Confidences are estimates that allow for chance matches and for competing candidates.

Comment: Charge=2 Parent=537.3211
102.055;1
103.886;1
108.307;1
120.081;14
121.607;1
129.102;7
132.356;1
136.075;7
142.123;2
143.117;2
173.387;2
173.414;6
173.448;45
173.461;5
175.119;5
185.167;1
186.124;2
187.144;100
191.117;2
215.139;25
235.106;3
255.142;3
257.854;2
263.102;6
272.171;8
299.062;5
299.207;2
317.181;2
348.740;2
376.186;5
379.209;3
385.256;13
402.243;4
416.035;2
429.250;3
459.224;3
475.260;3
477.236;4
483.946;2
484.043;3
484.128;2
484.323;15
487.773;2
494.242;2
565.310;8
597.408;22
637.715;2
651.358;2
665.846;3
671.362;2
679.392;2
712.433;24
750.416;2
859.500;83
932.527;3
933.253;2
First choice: TIFDLVLPR
Est. probability: 99%
Also possible: nothing close
Elemental formula: C51H84N12O13
Share of listed intensity explained: 69%
Bond coverage: 7 of 8
Measured neutral mass: 1072.628 Da
Residues whose order the peaks leave open: T1-I2
Peak identities: 175.119 is y1+, 272.171 is y2+, 385.256 is y3+, 484.323 is y4+, 597.408 is y5+, 299.207 is y5++, 712.433 is y6+, 859.500 is y7+, 215.139 is b2+, 477.236 is b4+, 255.142 is y2-NH3+, 459.224 is b4-H2O+, 187.144 is a2+, 235.106 is internal FD-CO, 263.102 is internal FD, 376.186 is internal IFD, 120.081 is Imm-F

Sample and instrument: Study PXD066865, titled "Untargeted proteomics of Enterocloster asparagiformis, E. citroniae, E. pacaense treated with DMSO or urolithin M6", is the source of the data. Recorded for this sample: material: cell lysate; treatment: vehicle (DMSO); time: 4 h. Enzyme used for proteolysis: trypsin. Instrument for these spectra: Orbitrap Fusion.